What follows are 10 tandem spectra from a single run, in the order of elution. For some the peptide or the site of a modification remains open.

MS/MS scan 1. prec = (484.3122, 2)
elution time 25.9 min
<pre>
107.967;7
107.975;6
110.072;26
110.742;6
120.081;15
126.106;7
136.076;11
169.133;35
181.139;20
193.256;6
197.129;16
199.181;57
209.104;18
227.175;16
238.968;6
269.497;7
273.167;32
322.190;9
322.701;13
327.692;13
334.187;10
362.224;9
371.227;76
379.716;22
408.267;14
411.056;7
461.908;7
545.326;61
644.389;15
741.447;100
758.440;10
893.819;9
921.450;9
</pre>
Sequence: LIPVHQVR(+6) 0.99
Molecular formula: C38[13C]6H76N14O10; Mass error: +2.9 ppm
Peak labels:
m/z 110.072: immonium H
m/z 169.133: int(PV-CO)
m/z 181.139: y1
m/z 197.129: int(PV)
m/z 199.181: a2
m/z 227.175: b2
m/z 273.167: y4(2+)
m/z 322.701: y5(2+)
m/z 334.187: int(PVH)
m/z 371.227: y6(2+)
m/z 408.267: y3
m/z 545.326: y4
m/z 644.389: y5
m/z 741.447: y6

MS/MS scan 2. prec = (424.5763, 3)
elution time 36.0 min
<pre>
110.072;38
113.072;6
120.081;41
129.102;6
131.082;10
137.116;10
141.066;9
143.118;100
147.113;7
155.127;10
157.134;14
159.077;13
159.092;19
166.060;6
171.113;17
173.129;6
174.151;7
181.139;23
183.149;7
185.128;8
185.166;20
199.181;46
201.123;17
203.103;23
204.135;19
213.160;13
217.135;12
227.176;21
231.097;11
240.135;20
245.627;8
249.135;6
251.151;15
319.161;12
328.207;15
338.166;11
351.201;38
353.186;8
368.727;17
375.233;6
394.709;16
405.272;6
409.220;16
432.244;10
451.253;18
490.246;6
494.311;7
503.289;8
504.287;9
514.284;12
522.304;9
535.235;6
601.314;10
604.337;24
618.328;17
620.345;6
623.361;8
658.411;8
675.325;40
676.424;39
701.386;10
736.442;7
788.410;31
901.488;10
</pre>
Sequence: GTVIIIANHGDR(+6) 0.99
Molecular formula: C48[13C]6H92N18O17; Mass error: -1.4 ppm
Peak labels:
m/z 110.072: immonium H
m/z 131.082: a2
m/z 141.066: b2-H2O
m/z 159.077: b2
m/z 181.139: y1
m/z 240.135: b3-H2O
m/z 245.627: y4(2+)
m/z 338.166: y6(2+)
m/z 353.186: y3
m/z 394.709: y7(2+)
m/z 451.253: y8(2+)
m/z 490.246: y4
m/z 675.325: y6
m/z 788.410: y7
m/z 901.488: y8

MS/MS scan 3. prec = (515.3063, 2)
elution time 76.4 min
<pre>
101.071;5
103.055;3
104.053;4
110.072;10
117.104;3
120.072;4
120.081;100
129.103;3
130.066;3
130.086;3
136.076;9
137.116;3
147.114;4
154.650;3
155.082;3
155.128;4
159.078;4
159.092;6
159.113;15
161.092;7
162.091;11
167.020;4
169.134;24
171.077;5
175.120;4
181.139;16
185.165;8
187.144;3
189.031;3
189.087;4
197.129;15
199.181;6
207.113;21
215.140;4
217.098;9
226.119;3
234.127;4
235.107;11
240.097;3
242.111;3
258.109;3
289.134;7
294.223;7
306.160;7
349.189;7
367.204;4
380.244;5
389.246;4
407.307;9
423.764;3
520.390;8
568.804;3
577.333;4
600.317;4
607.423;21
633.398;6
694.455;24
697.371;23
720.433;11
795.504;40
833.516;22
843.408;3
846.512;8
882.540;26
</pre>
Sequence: FSTSSLLLR(+6) 0.99
Molecular formula: C40[13C]6H78N12O14; Mass error: +1.8 ppm
Peak labels:
m/z 120.081: immonium F
m/z 161.092: int(ST-CO)
m/z 171.077: int(ST-H2O)
m/z 181.139: y1
m/z 189.087: int(ST)
m/z 207.113: a2
m/z 217.098: b2-H2O
m/z 235.107: b2
m/z 294.223: y2
m/z 389.246: y7-H2O(2+)
m/z 407.307: y3
m/z 520.390: y4
m/z 607.423: y5
m/z 694.455: y6
m/z 795.504: y7
m/z 882.540: y8

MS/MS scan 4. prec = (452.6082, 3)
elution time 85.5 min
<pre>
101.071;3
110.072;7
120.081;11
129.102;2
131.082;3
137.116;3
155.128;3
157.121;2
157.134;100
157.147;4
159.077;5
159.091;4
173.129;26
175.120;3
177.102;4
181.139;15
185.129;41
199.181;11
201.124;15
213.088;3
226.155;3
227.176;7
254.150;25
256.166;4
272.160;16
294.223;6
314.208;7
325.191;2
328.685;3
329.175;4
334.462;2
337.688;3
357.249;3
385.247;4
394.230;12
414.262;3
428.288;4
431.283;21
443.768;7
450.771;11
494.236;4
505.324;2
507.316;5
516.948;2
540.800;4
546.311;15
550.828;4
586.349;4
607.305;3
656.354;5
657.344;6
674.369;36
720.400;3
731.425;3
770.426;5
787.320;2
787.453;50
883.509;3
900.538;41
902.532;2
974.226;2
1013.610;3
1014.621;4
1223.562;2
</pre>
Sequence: ALASILLQDHIR(+6) 0.99
Molecular formula: C54[13C]6H104N18O17; Mass error: -0.0 ppm
Peak labels:
m/z 101.071: immonium Q
m/z 110.072: immonium H
m/z 131.082: int(AS-CO)
m/z 157.134: a2
m/z 159.077: int(AS)
m/z 173.129: int(SI-CO)
m/z 181.139: y1
m/z 185.129: b2
m/z 199.181: int(IL-CO)
m/z 201.124: int(SI)
m/z 227.176: int(IL)
m/z 254.150: int(LAS-H2O)
m/z 256.166: b3
m/z 272.160: int(LAS)
m/z 294.223: y2
m/z 314.208: int(SIL)
m/z 325.191: b4-H2O
m/z 328.685: y5-H2O(2+)
m/z 329.175: y5-NH3(2+)
m/z 337.688: y5(2+)
m/z 385.247: int(LASI)
m/z 394.230: y6(2+)
m/z 431.283: y3
m/z 450.771: y7(2+)
m/z 494.236: int(LQDH)
m/z 507.316: y8(2+)
m/z 546.311: y4
m/z 550.828: y9(2+)
m/z 586.349: y10(2+)
m/z 656.354: y5-H2O
m/z 657.344: y5-NH3
m/z 674.369: y5
m/z 770.426: y6-NH3
m/z 787.453: y6
m/z 883.509: y7-NH3
m/z 900.538: y7

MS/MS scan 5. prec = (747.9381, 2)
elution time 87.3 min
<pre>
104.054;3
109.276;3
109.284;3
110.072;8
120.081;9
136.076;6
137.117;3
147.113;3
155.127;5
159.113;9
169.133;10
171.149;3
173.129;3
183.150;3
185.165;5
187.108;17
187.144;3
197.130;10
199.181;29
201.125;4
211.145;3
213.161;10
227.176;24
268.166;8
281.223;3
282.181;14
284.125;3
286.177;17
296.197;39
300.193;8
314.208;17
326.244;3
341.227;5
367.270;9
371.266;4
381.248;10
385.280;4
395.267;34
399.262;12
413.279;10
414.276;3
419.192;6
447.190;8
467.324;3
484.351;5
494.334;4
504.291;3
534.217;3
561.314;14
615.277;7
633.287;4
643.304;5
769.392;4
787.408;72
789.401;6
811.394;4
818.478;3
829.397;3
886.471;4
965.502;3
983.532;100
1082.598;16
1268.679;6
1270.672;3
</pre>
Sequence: LLSVVPVPEGYSVK(+8) 0.99
Molecular formula: C64[13C]6H115N13[15N]2O20; Mass error: +2.1 ppm
Peak labels:
m/z 136.076: immonium Y
m/z 137.117: y1-H2O
m/z 155.127: y1
m/z 159.113: int(SV-CO)
m/z 169.133: int(VP-CO)
m/z 173.129: int(LS-CO)
m/z 187.108: int(SV)
m/z 197.130: int(VP)
m/z 199.181: a2
m/z 201.125: int(LS)
m/z 227.176: b2
m/z 268.166: int(SVV-H2O)
m/z 282.181: int(LSV-H2O)
m/z 284.125: int(PEG)
m/z 286.177: int(SVV)
m/z 296.197: b3-H2O
m/z 300.193: int(LSV)
m/z 314.208: b3
m/z 341.227: y3
m/z 385.280: a4
m/z 395.267: b4-H2O
m/z 399.262: int(LSVV)
m/z 413.279: b4
m/z 447.190: int(PEGY)
m/z 494.334: b5-H2O
m/z 504.291: y4
m/z 534.217: int(PEGYS)
m/z 561.314: y5
m/z 633.287: int(PEGYSV)
m/z 769.392: y7-H2O
m/z 787.408: y7
m/z 886.471: y8
m/z 983.532: y9
m/z 1082.598: y10

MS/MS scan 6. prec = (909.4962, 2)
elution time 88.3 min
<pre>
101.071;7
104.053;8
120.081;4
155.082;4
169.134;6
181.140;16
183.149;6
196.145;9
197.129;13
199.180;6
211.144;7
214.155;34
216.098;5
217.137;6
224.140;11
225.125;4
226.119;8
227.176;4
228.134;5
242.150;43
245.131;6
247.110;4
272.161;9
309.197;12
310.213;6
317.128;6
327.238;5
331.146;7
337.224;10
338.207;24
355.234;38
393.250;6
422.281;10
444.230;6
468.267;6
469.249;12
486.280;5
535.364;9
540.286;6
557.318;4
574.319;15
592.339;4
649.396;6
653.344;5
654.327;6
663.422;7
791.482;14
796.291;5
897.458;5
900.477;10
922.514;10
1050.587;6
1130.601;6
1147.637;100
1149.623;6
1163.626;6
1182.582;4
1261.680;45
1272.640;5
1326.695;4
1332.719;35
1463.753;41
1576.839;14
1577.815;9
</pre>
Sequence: QLIMANPQMQQLIQR(+6) 0.99
Molecular formula: C71[13C]6H134N24O22S2; Mass error: +1.7 ppm
Peak labels:
m/z 101.071: a1
m/z 104.053: immonium M
m/z 181.140: y1
m/z 199.180: int(LI-CO)
m/z 214.155: a2
m/z 217.137: int(IM-CO)
m/z 224.140: b2-H2O
m/z 225.125: b2-NH3
m/z 226.119: int(PQ)
m/z 227.176: int(LI)
m/z 242.150: b2
m/z 245.131: int(IM)
m/z 309.197: y2
m/z 317.128: int(MAN)
m/z 327.238: a3
m/z 337.224: b3-H2O
m/z 338.207: b3-NH3
m/z 355.234: b3
m/z 422.281: y3
m/z 468.267: b4-H2O
m/z 469.249: b4-NH3
m/z 486.280: b4
m/z 535.364: y4
m/z 540.286: b5-NH3
m/z 557.318: b5
m/z 574.319: y9(2+)
m/z 653.344: b6-H2O
m/z 654.327: b6-NH3
m/z 663.422: y5
m/z 791.482: y6
m/z 900.477: prec-H2O(2+)
m/z 922.514: y7
m/z 1050.587: y8
m/z 1130.601: y9-NH3
m/z 1147.637: y9
m/z 1261.680: y10
m/z 1332.719: y11
m/z 1463.753: y12
m/z 1576.839: y13

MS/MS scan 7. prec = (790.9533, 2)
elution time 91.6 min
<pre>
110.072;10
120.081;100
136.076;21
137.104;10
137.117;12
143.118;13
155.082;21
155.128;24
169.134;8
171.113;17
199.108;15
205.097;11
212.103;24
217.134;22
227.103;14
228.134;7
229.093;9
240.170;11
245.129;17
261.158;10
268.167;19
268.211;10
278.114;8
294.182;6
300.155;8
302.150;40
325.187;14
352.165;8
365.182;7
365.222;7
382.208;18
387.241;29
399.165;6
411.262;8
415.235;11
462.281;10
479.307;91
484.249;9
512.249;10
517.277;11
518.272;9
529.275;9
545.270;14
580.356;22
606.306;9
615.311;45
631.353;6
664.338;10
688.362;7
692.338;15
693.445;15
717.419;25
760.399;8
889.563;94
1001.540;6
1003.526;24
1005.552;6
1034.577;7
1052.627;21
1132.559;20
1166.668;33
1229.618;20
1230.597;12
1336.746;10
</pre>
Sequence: FPGINYPVLTPNLK(+8) 0.99
Molecular formula: C70[13C]6H117N15[15N]2O19; Mass error: +4.2 ppm
Peak labels:
m/z 120.081: immonium F
m/z 136.076: immonium Y
m/z 137.117: y1-H2O
m/z 143.118: int(GI-CO)
m/z 155.082: int(PG)
m/z 155.128: y1
m/z 171.113: int(GI)
m/z 199.108: int(TP)
m/z 212.103: int(PN)
m/z 217.134: a2
m/z 228.134: int(IN)
m/z 245.129: b2
m/z 268.167: int(PGI)
m/z 268.211: y2
m/z 278.114: int(NY)
m/z 302.150: b3
m/z 325.187: int(PNL)
m/z 365.222: y3-NH3
m/z 382.208: int(PGIN)
m/z 387.241: a4
m/z 411.262: int(PVLT)
m/z 415.235: b4
m/z 462.281: y4-NH3
m/z 479.307: y4
m/z 512.249: b5-NH3
m/z 529.275: b5
m/z 545.270: int(PGINY)
m/z 580.356: y5
m/z 692.338: b6
m/z 693.445: y6
m/z 717.419: y13(2+)
m/z 889.563: y8
m/z 1001.540: b9
m/z 1052.627: y9
m/z 1166.668: y10

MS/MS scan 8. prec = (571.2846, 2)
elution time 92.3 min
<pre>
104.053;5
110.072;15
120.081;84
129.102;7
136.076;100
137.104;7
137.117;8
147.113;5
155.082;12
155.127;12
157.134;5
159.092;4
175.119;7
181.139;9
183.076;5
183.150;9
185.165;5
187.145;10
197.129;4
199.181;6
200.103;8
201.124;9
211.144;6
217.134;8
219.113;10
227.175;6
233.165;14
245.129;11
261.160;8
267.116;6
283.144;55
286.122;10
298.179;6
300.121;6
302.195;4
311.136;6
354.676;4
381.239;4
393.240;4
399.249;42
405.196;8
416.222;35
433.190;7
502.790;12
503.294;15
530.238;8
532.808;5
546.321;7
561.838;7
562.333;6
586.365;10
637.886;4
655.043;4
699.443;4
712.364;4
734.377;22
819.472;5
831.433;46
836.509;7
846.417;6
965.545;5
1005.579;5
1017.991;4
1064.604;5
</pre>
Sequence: YFPGMFPFK(+8) 0.99
Molecular formula: C53[13C]6H76N8[15N]2O11S; Mass error: -1.0 ppm
Peak labels:
m/z 104.053: immonium M
m/z 120.081: immonium F
m/z 136.076: immonium Y
m/z 137.117: y1-H2O
m/z 155.082: int(PG)
m/z 155.127: y1
m/z 217.134: int(FP-CO)
m/z 245.129: int(FP)
m/z 283.144: a2
m/z 286.122: int(PGM)
m/z 302.195: y2
m/z 311.136: b2
m/z 381.239: y3-H2O
m/z 399.249: y3
m/z 416.222: y7(2+)
m/z 433.190: int(FPGM)
m/z 546.321: y4
m/z 734.377: y6
m/z 831.433: y7

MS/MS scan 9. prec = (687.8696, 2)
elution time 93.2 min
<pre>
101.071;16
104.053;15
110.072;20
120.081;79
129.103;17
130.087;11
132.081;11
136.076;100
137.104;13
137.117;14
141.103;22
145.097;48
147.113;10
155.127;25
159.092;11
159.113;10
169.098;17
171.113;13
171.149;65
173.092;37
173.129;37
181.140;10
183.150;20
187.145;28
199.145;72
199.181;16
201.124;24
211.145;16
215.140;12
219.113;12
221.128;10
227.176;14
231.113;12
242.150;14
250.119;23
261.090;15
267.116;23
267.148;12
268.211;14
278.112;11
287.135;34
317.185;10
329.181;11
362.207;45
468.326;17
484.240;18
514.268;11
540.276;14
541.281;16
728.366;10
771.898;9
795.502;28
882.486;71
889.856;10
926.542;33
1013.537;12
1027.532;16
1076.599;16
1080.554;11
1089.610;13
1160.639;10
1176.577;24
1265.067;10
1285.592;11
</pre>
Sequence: VVYMPALSDMLK(+8) 0.60
Peak labels:
m/z 104.053: immonium M
m/z 136.076: immonium Y
m/z 137.117: y1-H2O
m/z 155.127: y1
m/z 171.149: a2
m/z 199.145: b2
m/z 268.211: y2
m/z 362.207: b3
m/z 484.240: int(PALSD)
m/z 882.486: y8

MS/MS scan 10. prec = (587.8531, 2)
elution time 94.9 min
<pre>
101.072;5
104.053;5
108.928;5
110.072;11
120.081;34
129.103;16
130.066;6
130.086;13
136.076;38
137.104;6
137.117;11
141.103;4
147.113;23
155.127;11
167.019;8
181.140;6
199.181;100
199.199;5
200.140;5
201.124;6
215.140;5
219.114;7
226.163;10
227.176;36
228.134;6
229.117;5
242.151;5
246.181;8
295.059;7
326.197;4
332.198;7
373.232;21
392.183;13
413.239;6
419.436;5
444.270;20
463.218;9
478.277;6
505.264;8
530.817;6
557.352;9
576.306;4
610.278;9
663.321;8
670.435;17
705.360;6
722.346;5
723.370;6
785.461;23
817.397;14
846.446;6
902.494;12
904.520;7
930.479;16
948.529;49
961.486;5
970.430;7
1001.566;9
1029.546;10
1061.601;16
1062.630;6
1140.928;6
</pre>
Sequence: ILYDILAFAK(+8) 0.99
Molecular formula: C52[13C]6H91N9[15N]2O14; Mass error: +2.3 ppm
Peak labels:
m/z 120.081: immonium F
m/z 136.076: immonium Y
m/z 137.117: y1-H2O
m/z 155.127: y1
m/z 199.181: a2
m/z 201.124: int(DI-CO)
m/z 219.114: int(AF)
m/z 226.163: y2
m/z 227.176: b2
m/z 229.117: int(DI)
m/z 332.198: int(LAF)
m/z 373.232: y3
m/z 392.183: int(LYD)
m/z 413.239: int(DILA)
m/z 444.270: y4
m/z 505.264: b4
m/z 557.352: y5
m/z 670.435: y6
m/z 785.461: y7
m/z 948.529: y8
m/z 1061.601: y9

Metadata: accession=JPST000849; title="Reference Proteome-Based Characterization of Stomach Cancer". This sample is of Homo sapiens origin. Quantitative proteomic characterization of stomach (gastric) cancer cell lines using a SILAC-labelled reference proteome as an internal standard. Several gastric cancer cell lines (SNU-1, SNU-5, SNU-16, MKN-45, MKN-74) were analysed with replicates and peptide fractionation. Sample details: strain: SNU-1; material: cells; health: stomach cancer; fraction: fraction 7. Enzyme used for proteolysis: trypsin. Mass spectrometer Q Exactive, fragmentation HCD.